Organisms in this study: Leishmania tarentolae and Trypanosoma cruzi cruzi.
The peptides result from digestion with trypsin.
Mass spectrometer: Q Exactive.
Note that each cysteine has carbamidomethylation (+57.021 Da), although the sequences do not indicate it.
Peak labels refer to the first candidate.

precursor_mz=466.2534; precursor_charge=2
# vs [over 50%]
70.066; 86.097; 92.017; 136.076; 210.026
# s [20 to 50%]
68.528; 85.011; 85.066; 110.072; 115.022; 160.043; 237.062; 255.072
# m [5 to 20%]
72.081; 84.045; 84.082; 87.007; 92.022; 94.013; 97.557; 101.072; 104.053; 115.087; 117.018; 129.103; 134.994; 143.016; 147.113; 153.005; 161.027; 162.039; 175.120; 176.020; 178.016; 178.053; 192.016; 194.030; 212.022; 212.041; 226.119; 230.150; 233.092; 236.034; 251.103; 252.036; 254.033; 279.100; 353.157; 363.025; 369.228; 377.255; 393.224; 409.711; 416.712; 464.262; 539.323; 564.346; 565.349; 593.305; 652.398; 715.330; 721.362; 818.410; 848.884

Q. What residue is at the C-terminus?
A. It is arginine (R).

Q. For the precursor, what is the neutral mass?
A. 930.492 Da, which is the difference m/z − 1.00728 multiplied by 2.

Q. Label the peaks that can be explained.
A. 70.066 = immonium P; 84.045 = immonium E-H2O; 86.097 = immonium L/I; 101.072 = immonium Q; 175.120 = y_1; 393.224 = y_3; 409.711 = y_7 2+; 464.262 = y_4; 593.305 = y_5; 721.362 = y_6; 818.410 = y_7

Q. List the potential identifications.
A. IPQEAAFR (99%)

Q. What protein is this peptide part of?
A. Uncharacterized protein (LtaPh_0807300, A0A640KB24, Leishmania tarentolae), residues 147 to 154.

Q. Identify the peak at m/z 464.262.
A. Peak m/z 464.262 -> y_4: the last 4 residues (AAFR), charge 1+.